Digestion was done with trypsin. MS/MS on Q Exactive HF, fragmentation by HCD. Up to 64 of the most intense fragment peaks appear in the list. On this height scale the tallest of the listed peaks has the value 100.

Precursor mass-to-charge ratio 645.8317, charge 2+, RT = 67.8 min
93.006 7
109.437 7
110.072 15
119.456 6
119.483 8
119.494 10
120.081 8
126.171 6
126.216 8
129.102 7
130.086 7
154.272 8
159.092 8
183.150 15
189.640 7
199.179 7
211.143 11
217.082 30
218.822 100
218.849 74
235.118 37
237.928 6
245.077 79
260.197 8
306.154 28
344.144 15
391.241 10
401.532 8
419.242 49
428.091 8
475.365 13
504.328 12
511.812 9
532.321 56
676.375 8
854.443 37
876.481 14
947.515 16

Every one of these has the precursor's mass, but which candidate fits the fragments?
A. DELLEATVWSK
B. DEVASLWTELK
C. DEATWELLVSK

B (DEVASLWTELK).

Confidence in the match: secure
Fragment assignments:
129.102  y1-H2O
130.086  y1-NH3
159.092  immonium W
217.082  a2
245.077  b2
260.197  y2
344.144  b3
676.375  y5
876.481  y7
947.515  y8